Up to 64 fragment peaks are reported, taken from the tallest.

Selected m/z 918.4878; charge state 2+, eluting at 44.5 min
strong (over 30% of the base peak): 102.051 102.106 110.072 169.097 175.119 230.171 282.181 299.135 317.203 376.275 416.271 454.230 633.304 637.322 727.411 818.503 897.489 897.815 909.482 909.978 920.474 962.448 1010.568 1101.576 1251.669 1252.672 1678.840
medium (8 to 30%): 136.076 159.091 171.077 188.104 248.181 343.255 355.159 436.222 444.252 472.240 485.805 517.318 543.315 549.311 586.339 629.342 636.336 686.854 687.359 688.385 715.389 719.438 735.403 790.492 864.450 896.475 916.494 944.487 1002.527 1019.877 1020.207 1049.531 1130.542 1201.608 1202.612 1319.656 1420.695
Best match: (tmt)-SVTGNVEGQWFLNR
Assignment confidence: 99%
Alternatives: none
Elemental formula: C79[13C]4H127N22[15N]O24
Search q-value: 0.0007
From protein: Cathepsin F (Ctsf, Q499S6)
Taxon: Rattus norvegicus
Precursor neutral mass: 1834.961 Da
Cleavage: one end was not made by the enzyme
Residues the ladder does not order: G4-N5, G8-Q9, F11-N13
Peak labels: imm. W at 159.091 | y1 at 175.119 | cleaved tag at 230.171 | b1 at 317.203 | b2 at 416.271 | b3 at 517.318 | y4 at 549.311 | b5 at 688.385 | y5 at 735.403 | precursor-H2O 2+ at 909.482 | precursor-NH3 2+ at 909.978 | b7 at 916.494 | y7 at 920.474 | y8 at 1049.531 | b9 at 1101.576 | y11 at 1319.656 | y12 at 1420.695

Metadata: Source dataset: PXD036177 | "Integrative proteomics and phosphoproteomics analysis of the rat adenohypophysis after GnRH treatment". organism=Rattus norvegicus. Experimental condition: material: adenohypophysis; multiplexed conditions: negative control and GnRH (gonadorelin) treated. The proteins had been digested by trypsin. Instrument: Q Exactive HF (fragmentation by HCD).